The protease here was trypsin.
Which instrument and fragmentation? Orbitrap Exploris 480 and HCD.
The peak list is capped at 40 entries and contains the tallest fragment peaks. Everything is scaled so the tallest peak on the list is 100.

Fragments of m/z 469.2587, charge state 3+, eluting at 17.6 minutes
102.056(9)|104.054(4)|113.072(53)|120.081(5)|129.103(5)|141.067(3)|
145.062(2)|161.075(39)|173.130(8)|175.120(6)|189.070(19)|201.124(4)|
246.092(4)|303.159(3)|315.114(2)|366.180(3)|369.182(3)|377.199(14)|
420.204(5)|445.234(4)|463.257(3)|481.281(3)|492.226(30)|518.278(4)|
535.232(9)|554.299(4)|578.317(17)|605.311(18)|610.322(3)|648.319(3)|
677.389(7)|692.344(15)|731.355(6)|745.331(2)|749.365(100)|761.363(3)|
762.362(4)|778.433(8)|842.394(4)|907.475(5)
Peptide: QGLSLETVSDKTK
Assignment confidence: 90%
Elemental formula: C59H104N16O23
Calculated monoisotopic mass: 1404.7460 Da
Precursor error: +5.9 ppm
Backbone bonds with an ion: 5 of 12
Precursor neutral mass: 1404.754 Da
Stretches of unproven order: Q1-L3, S4-L5, S9-K13
Fragment matches:
mz,ion
578.317,y5
677.389,y6 +V
778.433,y7 +T
907.475,y8 +E
554.299,y10^2 +SL
129.103,y1-H2O
445.234,y8-H2O^2
369.182,b4-NH3
481.281,b5-H2O
610.322,b6-H2O
463.257,p-H2O^3
102.056,immonium E
Apparently also in the isolation window: GMGSIDAMR, charge 2, m/z 469.22; its peaks: y1 175.120, b2 189.070, b3 246.092, y3 377.199, y4 492.226, y5 605.311, y6 692.344, y7 749.365